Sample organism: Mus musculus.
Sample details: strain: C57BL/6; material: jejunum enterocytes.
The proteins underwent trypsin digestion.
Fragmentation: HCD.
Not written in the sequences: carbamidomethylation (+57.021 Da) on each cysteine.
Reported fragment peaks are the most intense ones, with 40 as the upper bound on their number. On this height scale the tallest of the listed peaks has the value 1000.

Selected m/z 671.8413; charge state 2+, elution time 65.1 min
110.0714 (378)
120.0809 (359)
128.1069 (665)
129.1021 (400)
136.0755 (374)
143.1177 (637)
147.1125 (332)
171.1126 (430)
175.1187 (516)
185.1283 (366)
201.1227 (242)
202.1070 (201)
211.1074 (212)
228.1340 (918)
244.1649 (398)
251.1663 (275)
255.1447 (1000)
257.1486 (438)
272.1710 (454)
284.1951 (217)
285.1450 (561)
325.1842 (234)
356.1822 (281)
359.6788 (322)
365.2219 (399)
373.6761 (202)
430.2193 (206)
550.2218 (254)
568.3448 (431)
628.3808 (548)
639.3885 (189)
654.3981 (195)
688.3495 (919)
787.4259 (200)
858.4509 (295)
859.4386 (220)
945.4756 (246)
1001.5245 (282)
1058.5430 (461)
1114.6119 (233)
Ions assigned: 147.1125 y_1 +K, 688.3495 y_6, 787.4259 y_7 +V, 858.4509 y_8 +A, 1058.5430 y_10 +AE, 285.1450 b_2 +(+42.01)-LE, 356.1822 b_3 +A, 129.1021 y_1-H2O, 128.1069 a_1, 257.1486 a_2
Call: (+42.01)-LEAEAVPEVSEK, probability 0.65
Measured neutral mass: 1341.668 Da